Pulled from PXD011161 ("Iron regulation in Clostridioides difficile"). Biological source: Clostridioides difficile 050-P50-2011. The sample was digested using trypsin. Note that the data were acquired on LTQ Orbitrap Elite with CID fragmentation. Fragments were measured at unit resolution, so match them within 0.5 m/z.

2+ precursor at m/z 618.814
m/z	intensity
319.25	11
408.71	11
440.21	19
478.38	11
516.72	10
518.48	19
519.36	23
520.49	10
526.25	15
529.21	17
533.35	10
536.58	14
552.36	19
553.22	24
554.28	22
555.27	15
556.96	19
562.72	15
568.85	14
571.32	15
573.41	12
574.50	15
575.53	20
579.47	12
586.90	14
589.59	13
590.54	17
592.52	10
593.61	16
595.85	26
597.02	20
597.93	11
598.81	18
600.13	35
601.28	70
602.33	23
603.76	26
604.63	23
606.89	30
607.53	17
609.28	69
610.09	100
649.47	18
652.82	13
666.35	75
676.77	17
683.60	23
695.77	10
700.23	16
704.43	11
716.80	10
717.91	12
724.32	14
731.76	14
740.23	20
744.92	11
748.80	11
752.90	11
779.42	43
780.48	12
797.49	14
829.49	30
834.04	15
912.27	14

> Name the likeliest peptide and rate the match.
ENDVIFSISGR 0.99

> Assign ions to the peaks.
y(3) 319.25, b(4)-H2O 440.21, y(5) 519.36, y(5)+i 520.49, b(5)-H2O 553.22, b(5) 571.32, precursor-H2O²⁺ 610.09, y(6) 666.35, b(6)-H2O 700.23, y(7) 779.42, y(7)+i 780.48

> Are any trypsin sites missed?
The peptide contains none.

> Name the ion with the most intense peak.
That peak, m/z 610.09, is precursor-H2O²⁺: the whole peptide after loss of water.

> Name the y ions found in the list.
y3, y5, y6 and y7.